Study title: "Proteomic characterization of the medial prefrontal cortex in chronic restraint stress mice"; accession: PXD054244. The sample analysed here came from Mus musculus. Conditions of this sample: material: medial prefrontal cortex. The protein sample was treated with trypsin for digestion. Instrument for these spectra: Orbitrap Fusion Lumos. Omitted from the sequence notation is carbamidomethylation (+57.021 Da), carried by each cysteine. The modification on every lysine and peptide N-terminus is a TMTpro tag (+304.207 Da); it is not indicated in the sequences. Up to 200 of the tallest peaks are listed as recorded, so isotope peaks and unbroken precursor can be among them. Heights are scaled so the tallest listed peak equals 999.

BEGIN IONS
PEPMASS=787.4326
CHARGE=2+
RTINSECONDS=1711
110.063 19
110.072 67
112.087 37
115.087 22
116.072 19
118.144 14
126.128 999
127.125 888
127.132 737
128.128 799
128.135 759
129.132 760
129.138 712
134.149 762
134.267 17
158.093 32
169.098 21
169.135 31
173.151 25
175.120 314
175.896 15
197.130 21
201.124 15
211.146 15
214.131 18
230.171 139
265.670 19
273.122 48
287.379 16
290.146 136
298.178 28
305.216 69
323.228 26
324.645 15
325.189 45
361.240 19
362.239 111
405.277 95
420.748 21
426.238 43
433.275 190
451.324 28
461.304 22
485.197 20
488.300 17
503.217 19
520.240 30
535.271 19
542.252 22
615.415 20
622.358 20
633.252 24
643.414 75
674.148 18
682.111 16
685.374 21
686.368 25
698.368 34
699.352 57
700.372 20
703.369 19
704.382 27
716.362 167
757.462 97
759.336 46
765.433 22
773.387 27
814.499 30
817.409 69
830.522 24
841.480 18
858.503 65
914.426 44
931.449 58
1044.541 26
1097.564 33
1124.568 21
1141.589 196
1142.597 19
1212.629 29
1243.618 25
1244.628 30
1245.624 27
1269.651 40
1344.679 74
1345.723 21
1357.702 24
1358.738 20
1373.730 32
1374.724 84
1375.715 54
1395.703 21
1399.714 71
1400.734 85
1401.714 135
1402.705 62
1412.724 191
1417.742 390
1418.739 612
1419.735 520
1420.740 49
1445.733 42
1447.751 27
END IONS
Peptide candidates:
1. GAPLNTPVTEDR	99%
Modified residues: only the fixed ones
Formula: C61[13C]7H113N17[15N]2O23
Theoretical neutral mass: 1572.8432 Da
Share of listed intensity explained: 70%
Neutral mass: 1572.851 Da
Peak labels: 112.087 -> Imm-R-NH3, 126.128 -> tag reporter, 127.125 -> tag reporter, 127.132 -> tag reporter, 128.128 -> tag reporter, 128.135 -> tag reporter, 129.132 -> tag reporter, 129.138 -> tag reporter, 134.149 -> tag reporter, 158.093 -> y1-NH3, 175.120 -> y1, 273.122 -> y2-NH3, 290.146 -> y2, 298.178 -> TPV internal, 305.216 -> cleaved tag, 325.189 -> PLN internal, 362.239 -> b1, 405.277 -> a2, 426.238 -> PLNT internal, 433.275 -> b2, 503.217 -> y4-NH3, 520.240 -> y4, 542.252 -> PVTED internal, 615.415 -> a4, 622.358 -> PLNTPV internal, 643.414 -> b4, 716.362 -> y6, 757.462 -> b5, 817.409 -> y7, 841.480 -> b6-NH3, 858.503 -> b6, 914.426 -> y8-NH3, 931.449 -> y8, 1044.541 -> y9, 1124.568 -> y10-NH3, 1141.589 -> y10, 1142.597 -> y10 isotope, 1212.629 -> y11